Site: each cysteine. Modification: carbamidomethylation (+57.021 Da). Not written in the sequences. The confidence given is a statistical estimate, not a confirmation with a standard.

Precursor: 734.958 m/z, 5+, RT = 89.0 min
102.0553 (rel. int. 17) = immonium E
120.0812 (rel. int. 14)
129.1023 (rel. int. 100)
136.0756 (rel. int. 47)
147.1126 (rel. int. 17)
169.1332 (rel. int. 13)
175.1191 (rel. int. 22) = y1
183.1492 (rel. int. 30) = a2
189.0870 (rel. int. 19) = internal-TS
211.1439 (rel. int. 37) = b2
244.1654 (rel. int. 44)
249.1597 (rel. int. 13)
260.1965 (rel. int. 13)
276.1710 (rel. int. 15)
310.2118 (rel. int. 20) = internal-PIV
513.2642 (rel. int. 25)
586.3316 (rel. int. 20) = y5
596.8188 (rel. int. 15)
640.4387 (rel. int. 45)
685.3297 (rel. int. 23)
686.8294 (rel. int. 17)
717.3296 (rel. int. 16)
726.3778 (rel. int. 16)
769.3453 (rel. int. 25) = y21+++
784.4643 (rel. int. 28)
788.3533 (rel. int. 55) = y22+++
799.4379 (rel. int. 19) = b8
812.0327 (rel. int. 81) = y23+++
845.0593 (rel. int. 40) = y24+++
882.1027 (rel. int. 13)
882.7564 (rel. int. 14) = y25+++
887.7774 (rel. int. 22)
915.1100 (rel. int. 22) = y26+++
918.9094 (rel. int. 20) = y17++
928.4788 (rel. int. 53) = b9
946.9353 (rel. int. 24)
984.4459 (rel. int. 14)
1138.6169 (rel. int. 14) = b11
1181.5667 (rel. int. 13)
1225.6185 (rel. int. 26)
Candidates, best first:
#1 IPIVSSMAEPLVAGPDEKGETSAESEHDAHPAKDR: 0.90
Modified residues: none
Theoretical neutral mass: 3669.7581 Da
Bond coverage: 11 of 34
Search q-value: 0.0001
Source protein: Na(+)/H(+) exchange regulatory cofactor NHE-RF3 (Pdzk1, Q9JIL4)
Location: 468-502
Organism: Mus musculus

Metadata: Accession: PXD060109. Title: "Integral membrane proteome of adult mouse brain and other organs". This sample is of Mus musculus origin. Conditions of this sample: genotype: wild type; material: kidney; extract: integral membrane fraction (carbonate-extracted); time: adult. Cleavage enzyme: trypsin.